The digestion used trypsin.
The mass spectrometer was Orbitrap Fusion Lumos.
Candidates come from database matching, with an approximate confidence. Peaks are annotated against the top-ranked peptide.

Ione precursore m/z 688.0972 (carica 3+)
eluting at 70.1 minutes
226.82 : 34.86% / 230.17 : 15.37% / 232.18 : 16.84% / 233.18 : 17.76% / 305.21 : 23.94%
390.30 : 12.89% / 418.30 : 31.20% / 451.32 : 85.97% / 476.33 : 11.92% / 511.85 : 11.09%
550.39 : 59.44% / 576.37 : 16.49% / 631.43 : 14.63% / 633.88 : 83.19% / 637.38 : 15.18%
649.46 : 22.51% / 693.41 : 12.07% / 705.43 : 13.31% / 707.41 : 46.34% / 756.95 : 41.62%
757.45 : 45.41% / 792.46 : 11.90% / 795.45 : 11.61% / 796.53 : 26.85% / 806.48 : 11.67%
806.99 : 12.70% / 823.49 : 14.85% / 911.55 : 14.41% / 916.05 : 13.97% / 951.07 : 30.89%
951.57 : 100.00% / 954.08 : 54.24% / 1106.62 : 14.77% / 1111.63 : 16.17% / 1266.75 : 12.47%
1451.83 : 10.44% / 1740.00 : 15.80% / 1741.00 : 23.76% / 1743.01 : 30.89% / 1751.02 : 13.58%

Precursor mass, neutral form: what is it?
Result 2061.270 Da; calc: (m/z − 1.00728) × 3.

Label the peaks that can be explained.
451.32 = y1 | 633.88 = b6(2+) | 550.39 = y2 | 707.41 = b7(2+) | 757.45 = b8(2+) iso1 | 756.95 = b8(2+) | 418.30 = b1 | 796.53 = y4 | 305.21 = cleaved tag | 649.46 = y3 | 576.37 = b5(2+) | 1111.63 = y7 | 911.55 = y5 | 390.30 = a1 | 806.99 = b9(2+) iso1 | 1266.75 = b6 | 476.33 = b3(2+) | 806.48 = b9(2+) | 511.85 = b4(2+)

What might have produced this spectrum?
{"(+304.21)-IK(+304.21)TAEDFVVK(+304.21)": "99%"}
Probable second peptide in the scan: (+304.21)-VAMVSMTGSVSAGEK(+304.21), 3+, precursor 688.04. Ions: 637.38 = y3 | 705.43 = b4 | 792.46 = b5 | 795.45 = y5